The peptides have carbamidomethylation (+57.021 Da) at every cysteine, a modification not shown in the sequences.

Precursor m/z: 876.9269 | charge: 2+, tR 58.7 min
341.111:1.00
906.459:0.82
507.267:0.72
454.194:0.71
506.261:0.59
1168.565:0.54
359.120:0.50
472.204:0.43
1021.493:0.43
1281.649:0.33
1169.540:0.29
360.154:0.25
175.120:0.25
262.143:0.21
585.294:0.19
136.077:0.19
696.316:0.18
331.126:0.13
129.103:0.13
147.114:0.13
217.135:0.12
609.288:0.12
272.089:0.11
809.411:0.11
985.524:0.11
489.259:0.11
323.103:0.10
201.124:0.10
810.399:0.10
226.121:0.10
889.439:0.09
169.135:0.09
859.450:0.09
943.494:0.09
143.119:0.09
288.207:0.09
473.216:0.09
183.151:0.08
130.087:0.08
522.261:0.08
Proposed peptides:
#1 (+27.99)-ENSLLFDPLSSSSSNK | high, 90%
Elemental formula: C74H117N19O30
Precursor error: +10.2 ppm
Intensity explained: 62%
Bonds covered: 11 of 15
Source protein: Aminopeptidase N (ANPEP, P15144)
Residues: 364-379
Taxon: Homo sapiens
Residues the ladder does not order: E1-N2, S12-N15
Ions assigned: 129.103 -> y1-H2O, 130.087 -> y1-NH3, 147.114 -> y1, 201.124 -> int(SL), 272.089 -> b2, 331.126 -> a3, 341.111 -> b3-H2O, 359.120 -> b3, 454.194 -> b4-H2O, 472.204 -> b4, 522.261 -> y5, 585.294 -> b5, 609.288 -> y6, 696.316 -> y7, 809.411 -> y8, 889.439 -> y9-NH3, 906.459 -> y9, 1021.493 -> y10, 1168.565 -> y11, 1281.649 -> y12

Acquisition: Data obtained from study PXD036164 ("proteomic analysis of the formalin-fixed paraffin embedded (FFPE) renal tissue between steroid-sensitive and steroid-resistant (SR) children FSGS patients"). Sample species: Homo sapiens. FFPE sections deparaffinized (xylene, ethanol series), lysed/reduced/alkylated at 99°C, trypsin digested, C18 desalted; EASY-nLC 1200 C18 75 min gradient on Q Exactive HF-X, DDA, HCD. Sample details: material: kidney biopsy, formalin-fixed paraffin-embedded; clinical group: focal segmental glomerulosclerosis (children). Proteins were cut into peptides with trypsin. These are HCD spectra.